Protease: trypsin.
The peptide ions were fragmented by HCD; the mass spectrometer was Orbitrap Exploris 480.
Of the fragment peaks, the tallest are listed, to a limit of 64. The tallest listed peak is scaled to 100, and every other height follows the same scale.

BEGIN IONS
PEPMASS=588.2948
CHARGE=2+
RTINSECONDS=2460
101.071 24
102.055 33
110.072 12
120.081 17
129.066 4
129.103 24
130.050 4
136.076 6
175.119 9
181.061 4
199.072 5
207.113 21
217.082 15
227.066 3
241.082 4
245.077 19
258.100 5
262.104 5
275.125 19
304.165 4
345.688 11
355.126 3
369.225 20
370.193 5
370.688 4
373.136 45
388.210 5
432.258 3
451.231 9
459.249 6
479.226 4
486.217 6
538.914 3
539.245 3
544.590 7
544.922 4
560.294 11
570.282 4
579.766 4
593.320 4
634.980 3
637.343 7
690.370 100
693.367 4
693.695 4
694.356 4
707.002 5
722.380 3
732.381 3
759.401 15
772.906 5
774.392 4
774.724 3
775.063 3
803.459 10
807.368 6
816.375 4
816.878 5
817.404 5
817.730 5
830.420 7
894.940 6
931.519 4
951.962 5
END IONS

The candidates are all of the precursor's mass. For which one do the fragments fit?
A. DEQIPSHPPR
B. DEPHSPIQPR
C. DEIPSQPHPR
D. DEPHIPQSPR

Candidate A.

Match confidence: 0.99
Annotation:
y6	690.370
b3	373.136
E immonium	102.055
Q immonium	101.071
y3	369.225
b2	245.077
a2	217.082
H immonium	110.072
y6(2+)	345.688
y7	803.459
y1	175.119
b7	807.368
b4	486.217
y5	593.320
y8	931.519
b3-18	355.126
b2-18	227.066